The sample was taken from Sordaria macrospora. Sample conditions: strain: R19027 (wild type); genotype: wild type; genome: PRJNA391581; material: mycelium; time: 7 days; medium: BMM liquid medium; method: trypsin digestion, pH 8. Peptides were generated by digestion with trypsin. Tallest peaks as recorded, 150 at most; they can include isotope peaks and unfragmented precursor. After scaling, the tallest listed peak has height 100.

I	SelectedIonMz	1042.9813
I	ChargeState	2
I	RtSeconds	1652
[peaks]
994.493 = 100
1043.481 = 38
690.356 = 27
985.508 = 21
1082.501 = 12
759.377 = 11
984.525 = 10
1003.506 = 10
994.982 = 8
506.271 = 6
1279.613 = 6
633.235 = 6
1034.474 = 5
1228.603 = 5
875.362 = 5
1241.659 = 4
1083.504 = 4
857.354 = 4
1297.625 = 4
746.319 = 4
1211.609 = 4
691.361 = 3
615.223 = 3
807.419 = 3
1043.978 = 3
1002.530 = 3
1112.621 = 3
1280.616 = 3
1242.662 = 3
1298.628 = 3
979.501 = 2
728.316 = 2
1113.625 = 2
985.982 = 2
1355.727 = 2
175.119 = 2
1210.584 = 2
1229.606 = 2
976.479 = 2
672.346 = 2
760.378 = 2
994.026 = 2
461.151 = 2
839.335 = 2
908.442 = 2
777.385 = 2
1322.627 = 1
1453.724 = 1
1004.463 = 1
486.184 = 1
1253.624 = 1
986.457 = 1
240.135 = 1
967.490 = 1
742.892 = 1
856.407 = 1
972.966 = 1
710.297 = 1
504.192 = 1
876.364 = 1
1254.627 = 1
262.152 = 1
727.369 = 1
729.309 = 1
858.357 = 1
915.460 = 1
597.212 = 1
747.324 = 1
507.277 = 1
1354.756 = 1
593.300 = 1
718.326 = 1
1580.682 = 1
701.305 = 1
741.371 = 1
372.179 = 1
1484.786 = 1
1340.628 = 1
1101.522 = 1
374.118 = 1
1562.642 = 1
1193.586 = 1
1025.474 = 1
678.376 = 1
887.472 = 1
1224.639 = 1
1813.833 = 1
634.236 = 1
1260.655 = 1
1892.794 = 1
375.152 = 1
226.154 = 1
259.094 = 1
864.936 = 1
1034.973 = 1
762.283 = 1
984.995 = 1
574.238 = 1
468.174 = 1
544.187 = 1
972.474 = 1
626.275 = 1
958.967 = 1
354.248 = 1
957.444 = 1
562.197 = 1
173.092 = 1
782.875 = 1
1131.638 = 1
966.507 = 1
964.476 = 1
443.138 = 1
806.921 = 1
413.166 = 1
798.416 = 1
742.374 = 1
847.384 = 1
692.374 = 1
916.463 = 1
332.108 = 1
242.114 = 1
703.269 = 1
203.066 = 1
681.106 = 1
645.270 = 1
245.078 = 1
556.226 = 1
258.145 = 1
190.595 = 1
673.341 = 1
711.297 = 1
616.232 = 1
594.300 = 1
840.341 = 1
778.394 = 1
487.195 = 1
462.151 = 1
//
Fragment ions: 175.119 [y1 +R], 262.152 [y2 +S], 506.271 [y4 +PF], 593.300 [y5 +S], 690.356 [y6 +P], 857.354 [y7 +S[Phospho]], 1082.501 [y9 +PK], 173.092 [b2 +AT], 375.152 [b4 +SD], 504.192 [b5 +E], 633.235 [b6 +E], 746.319 [b7 +I], 875.362 [b8 +E], 1228.603 [b11 +KPK], 672.346 [y6-H2O], 759.377 [y7-H3PO4], 887.472 [y8-H3PO4], 984.525 [y9-H3PO4], 1112.621 [y10-H3PO4], 1241.659 [y11-H3PO4], 1354.756 [y12-H3PO4], 782.875 [y13-NH3++], 806.921 [y14-H3PO4++], 242.114 [b3-H2O], 486.184 [b5-H2O], 615.223 [b6-H2O], 1297.625 [b12-H3PO4], 718.326 [a7], 1034.474 [precursor-NH3++], 203.066 [internal-SD], 226.154 [internal-KP], 240.135 [internal-EK-H2O], 245.078 [internal-DE], 258.145 [internal-EK], 259.094 [internal-EE], 332.108 [internal-SDE], 354.248 [internal-KPK], 372.179 [internal-EEI], 374.118 [internal-DEE], 461.151 [internal-SDEE], 462.151 [internal-SDEE M+1], 507.277 [y4 M+1], 594.300 [y5 M+1], 616.232 [b6-H2O M+1], 634.236 [b6 M+1], 691.361 [y6 M+1], 747.324 [b7 M+1], 760.378 [y7-H3PO4 M+1], 858.357 [y7 M+1], 876.364 [b8 M+1], 1034.973 [precursor-NH3++ M+1], 1083.504 [y9 M+1], 1113.625 [y10-H3PO4 M+1], 1229.606 [b11 M+1], 1242.662 [y11-H3PO4 M+1], 1298.628 [b12-H3PO4 M+1]
What it could be:
* ATSDEEIEKPKS[Phospho]PSPFSR	95%
PTMs: phosphorylation on S12
Formula: C86H138N23O35P
Monoisotopic mass: 2083.9463 Da
Error: +0.8 ppm
Matched intensity: 38%
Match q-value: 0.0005
Taxon: Sordaria macrospora